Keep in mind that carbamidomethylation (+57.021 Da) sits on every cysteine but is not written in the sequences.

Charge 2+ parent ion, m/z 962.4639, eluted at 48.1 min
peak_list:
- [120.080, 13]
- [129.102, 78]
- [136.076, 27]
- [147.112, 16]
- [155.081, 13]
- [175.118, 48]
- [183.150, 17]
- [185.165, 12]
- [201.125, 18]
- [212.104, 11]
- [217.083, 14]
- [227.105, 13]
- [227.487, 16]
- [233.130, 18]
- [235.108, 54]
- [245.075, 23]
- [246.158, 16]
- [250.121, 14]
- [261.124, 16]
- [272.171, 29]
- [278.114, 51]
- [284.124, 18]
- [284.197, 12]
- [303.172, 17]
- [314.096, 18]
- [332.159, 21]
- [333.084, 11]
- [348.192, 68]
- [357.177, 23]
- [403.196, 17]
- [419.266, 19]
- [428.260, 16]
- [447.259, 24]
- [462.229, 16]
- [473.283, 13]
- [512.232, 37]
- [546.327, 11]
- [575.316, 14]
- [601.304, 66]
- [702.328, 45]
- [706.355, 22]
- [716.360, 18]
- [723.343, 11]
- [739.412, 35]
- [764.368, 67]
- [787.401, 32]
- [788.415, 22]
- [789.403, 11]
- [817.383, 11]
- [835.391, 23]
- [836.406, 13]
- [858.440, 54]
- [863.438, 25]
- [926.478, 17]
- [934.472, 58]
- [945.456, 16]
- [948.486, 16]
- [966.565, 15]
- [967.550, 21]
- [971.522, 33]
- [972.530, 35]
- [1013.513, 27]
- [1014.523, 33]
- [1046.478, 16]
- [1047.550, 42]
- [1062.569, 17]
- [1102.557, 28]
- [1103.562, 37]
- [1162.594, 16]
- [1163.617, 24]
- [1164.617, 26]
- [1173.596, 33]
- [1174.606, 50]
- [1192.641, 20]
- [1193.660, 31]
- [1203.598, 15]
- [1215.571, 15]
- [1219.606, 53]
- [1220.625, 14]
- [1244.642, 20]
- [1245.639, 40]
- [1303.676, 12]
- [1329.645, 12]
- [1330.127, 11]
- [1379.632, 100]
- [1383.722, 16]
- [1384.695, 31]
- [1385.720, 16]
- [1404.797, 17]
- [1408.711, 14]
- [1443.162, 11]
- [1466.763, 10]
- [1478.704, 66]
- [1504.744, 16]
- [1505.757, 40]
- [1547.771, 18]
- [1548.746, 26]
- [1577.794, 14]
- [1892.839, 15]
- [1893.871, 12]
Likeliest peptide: YNVYGYTGQGVFSN(deam)VVR
Reliability: 50%
Not ruled out: nothing close
What each peak is: b2 (278.114), y1 (175.118), y13 (1384.695), imm(Y) (136.076), y11 (1164.617), y14 (1547.771), b9 (1046.478), y5 (575.316), a2 (250.121), imm(F) (120.080)

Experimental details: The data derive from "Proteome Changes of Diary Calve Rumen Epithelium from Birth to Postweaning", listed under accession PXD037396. Sample origin: Bos taurus. The sample: strain: Holstein; material: rumen epithelium. Proteolysis was carried out with trypsin. The instrument was Q Exactive HF, and the fragmentation method was HCD.